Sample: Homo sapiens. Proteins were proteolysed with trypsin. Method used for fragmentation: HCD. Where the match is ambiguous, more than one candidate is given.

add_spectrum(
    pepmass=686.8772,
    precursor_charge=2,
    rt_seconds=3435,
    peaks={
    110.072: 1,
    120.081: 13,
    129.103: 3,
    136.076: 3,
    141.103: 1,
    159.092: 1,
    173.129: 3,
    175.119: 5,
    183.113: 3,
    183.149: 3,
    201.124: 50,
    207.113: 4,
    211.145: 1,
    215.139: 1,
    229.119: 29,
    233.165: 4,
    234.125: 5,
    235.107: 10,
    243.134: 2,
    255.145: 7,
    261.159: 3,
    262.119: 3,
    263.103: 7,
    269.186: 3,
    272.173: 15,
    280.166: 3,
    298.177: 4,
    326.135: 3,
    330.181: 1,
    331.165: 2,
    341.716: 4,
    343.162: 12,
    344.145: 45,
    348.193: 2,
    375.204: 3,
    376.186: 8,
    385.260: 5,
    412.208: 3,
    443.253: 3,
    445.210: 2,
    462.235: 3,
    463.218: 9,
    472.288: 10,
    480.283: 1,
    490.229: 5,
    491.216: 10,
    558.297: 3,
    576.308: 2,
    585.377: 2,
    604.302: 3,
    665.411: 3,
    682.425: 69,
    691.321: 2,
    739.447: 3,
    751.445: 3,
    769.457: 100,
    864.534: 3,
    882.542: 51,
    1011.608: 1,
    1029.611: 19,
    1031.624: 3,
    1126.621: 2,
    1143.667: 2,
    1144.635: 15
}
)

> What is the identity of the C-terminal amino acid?
Arginine, written R.

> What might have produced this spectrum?
1. DLN[+0.9840]FLSPISLPR (very high, 99%)

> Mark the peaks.
175.119: y1
272.173: y2
385.260: y3
472.288: y4
585.377: y5
682.425: y6
341.716: y6^2+
769.457: y7
882.542: y8
1029.611: y9
1144.635: y10
229.119: b2
344.145: b3
491.216: b4
604.302: b5
255.145: y2-17
751.445: y7-18
864.534: y8-18
1011.608: y9-18
1126.621: y10-18
326.135: b3-18
201.124: a2
463.218: a4
576.308: a5
183.149: internal-PI-28
211.145: internal-PI
233.165: internal-FL-28
235.107: internal-N[+0.9840]F-28
261.159: internal-FL
263.103: internal-N[+0.9840]F
280.166: internal-LSP-18
298.177: internal-LSP
330.181: internal-FLS-18
348.193: internal-FLS
376.186: internal-LN[+0.9840]F
120.081: imm(F)

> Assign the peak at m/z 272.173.
The peak at m/z 272.173 is y2: the last 2 residues (PR), charge 1+.

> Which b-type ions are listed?
b2, b3, b4 and b5.